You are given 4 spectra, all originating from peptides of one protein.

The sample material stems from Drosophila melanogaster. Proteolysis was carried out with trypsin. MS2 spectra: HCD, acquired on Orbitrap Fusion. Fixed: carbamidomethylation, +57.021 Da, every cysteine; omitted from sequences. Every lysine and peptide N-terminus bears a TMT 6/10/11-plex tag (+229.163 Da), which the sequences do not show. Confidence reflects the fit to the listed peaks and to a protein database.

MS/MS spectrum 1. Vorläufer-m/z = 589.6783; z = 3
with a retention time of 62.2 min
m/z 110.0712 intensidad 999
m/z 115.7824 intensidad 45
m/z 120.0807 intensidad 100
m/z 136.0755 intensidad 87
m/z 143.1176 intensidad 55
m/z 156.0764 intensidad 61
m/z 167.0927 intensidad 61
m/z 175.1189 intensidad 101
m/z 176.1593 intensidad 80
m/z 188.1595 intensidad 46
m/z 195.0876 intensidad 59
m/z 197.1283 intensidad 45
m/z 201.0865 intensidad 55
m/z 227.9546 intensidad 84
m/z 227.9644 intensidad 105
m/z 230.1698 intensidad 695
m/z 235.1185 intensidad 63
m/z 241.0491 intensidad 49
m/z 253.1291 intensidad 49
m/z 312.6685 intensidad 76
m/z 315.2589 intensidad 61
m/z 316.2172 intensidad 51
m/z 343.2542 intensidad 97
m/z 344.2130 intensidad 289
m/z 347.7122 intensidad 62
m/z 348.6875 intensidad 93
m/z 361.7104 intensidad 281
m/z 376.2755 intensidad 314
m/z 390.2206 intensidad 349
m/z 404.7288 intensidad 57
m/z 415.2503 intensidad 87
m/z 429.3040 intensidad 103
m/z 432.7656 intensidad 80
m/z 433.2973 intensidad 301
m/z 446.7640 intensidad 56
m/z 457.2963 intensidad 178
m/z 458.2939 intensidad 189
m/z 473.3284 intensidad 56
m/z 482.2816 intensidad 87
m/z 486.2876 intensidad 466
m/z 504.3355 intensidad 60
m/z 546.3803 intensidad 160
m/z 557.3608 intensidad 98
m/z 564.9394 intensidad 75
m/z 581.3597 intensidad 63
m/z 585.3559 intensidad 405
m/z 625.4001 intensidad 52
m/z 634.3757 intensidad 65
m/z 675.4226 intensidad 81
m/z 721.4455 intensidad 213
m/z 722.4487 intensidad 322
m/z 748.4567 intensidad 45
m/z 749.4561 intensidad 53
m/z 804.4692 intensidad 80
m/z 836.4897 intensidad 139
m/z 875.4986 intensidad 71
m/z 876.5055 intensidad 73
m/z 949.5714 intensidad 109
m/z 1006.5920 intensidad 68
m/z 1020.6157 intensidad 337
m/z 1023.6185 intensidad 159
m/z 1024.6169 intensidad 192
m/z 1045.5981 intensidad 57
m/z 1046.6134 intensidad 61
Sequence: ANAVHGLAEEIGK
Confidence: firm
Peak labels: imm H at 110.07, tag ion at 230.17, b3 at 486.29, b4 at 585.36, b6^2 at 390.22, y1 at 376.28, y2 at 433.30, b5^2 at 361.71, a3 at 458.29, y3 at 546.38, a4 at 557.36, b8^2 at 482.28, b2 at 415.25, y4 at 675.42, y5 at 804.47, y6+i at 876.51, y6 at 875.50, HG-CO internal at 167.09, HG internal at 195.09, b7^2 at 446.76, AE internal at 201.09

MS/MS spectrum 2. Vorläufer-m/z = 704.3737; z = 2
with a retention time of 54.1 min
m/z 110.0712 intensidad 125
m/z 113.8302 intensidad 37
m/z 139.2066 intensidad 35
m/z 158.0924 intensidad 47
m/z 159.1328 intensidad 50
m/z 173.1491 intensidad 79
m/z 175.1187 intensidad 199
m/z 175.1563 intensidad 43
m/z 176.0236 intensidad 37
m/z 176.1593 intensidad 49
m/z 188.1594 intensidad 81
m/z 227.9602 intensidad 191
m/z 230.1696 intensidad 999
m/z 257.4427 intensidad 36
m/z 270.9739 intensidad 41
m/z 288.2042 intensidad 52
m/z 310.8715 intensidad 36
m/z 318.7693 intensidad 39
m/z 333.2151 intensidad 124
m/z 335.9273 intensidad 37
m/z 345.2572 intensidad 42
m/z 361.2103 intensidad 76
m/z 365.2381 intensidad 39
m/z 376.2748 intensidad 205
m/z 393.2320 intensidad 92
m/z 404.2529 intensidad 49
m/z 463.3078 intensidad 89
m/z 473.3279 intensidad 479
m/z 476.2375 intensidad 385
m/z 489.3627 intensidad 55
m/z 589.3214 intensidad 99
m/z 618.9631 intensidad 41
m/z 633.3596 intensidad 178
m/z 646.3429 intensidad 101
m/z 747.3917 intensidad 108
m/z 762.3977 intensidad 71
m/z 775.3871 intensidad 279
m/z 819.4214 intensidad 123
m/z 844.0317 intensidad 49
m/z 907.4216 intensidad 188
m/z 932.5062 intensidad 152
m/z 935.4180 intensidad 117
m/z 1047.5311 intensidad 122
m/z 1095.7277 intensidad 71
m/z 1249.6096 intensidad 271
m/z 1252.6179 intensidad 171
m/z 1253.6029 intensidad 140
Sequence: MDLGECPK
Confidence: firm
Peak labels: tag ion at 230.17, y2 at 473.33, b2 at 476.24, b5 at 775.39, y1 at 376.27, a6 at 907.42, y3 at 633.36, y6 at 932.51, a1 at 333.22, y5 at 819.42, y7 at 1047.53, b6 at 935.42, a5 at 747.39, b4 at 646.34, b3 at 589.32, b1 at 361.21, y4 at 762.40

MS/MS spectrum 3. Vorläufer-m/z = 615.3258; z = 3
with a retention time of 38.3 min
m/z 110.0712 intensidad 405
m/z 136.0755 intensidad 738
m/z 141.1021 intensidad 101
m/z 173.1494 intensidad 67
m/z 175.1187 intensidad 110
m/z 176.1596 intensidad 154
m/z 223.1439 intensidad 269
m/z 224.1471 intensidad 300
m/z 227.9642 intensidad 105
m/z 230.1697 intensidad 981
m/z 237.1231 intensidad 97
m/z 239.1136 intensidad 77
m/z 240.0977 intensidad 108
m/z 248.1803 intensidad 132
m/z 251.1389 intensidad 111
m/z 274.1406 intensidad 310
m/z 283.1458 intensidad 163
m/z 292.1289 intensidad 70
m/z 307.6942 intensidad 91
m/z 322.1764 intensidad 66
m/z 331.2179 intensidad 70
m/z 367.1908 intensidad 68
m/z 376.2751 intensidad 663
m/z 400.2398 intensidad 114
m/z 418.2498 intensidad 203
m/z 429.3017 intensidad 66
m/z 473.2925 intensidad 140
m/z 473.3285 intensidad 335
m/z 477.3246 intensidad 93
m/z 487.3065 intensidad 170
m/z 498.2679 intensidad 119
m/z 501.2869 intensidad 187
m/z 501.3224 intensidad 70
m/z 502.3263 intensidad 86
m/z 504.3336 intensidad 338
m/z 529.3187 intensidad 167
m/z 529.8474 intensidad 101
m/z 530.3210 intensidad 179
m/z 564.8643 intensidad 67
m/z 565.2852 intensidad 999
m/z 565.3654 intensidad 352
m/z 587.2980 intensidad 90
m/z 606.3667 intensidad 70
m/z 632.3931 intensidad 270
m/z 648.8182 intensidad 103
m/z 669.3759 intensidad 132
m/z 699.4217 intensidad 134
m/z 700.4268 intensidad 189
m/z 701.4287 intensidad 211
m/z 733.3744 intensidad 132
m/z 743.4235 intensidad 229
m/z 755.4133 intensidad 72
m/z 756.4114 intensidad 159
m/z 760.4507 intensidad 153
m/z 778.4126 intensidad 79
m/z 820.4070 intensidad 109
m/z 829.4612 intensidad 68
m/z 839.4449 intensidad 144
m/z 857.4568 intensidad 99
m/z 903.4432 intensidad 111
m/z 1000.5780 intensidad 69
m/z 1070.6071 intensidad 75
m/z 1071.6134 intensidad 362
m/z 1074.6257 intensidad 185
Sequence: TSM(+15.99)PASTYQQQK
Confidence: firm
Peak labels: b3 at 565.29, tag ion at 230.17, imm Y at 136.08, y1 at 376.28, y2 at 504.33, y3 at 632.39, y4-NH3 at 743.42, b2 at 418.25, b3-CH4SO at 501.29, y2-NH3 at 487.31, b6-CH4SO at 756.41, y4 at 760.45, b5 at 733.37, b5-CH4SO at 669.38, b2-H2O at 400.24, b7-H2O at 903.44, b6 at 820.41, b7-CH4SO at 857.46, b1 at 331.22

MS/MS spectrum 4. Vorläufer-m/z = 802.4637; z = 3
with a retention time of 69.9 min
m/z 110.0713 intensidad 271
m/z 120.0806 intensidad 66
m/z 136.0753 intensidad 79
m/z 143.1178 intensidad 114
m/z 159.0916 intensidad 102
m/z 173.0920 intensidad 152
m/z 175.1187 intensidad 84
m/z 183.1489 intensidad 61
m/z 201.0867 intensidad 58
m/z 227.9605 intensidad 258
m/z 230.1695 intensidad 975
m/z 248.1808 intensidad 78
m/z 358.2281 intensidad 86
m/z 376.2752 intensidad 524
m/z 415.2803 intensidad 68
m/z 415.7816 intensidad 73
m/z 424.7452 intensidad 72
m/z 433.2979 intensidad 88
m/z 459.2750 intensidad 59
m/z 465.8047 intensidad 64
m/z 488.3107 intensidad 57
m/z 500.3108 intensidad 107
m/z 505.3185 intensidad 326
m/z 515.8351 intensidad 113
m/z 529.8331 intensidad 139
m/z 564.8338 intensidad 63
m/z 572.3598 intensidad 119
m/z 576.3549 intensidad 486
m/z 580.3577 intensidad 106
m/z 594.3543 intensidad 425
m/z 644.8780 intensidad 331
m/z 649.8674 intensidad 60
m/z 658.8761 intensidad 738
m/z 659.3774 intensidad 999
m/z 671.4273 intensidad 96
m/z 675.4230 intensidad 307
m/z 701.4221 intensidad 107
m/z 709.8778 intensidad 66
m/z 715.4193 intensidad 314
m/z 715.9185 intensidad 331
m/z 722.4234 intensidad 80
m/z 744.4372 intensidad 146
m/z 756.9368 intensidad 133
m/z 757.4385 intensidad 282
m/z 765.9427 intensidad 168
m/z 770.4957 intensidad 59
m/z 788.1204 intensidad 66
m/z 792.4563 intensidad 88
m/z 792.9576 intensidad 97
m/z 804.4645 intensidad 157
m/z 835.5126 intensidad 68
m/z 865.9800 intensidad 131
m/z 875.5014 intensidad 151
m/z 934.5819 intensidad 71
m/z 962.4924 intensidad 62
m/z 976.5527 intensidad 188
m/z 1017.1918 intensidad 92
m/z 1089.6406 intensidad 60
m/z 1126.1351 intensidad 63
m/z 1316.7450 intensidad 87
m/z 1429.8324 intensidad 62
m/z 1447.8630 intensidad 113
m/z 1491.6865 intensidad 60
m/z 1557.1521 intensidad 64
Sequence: LKETQEELTAEVAEK
Confidence: firm
Peak labels: b7^2+i at 659.38, tag ion at 230.17, b7^2 at 658.88, y1 at 376.28, y3 at 576.35, b6^2 at 594.35, b8^2+i at 715.92, y2 at 505.32, b8^2 at 715.42, y4 at 675.42, y7 at 976.55, b9^2 at 765.94, y5 at 804.46, TA internal at 173.09, y6 at 875.50, b5^2 at 529.83, b9-H2O^2 at 756.94, b11^2 at 865.98, b10-H2O^2+i at 792.96, b10-H2O^2 at 792.46, b7 at 1316.75, b3^2 at 415.28, b4^2 at 465.80, b8 at 1429.83, y8 at 1089.64, b7-H2O^2 at 649.87, AE internal at 201.09

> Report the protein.
Putative RNA-binding protein Alsin2 (Alsin2, Q9VVI1).

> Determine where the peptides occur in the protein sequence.
MDLGECPK (59-66), LKETQEELTAEVAEK (113-127), ANAVHGLAEEIGK (128-140), TSMPASTYQQQK (180-191).

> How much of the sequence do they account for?
11% (48 of 420 residues).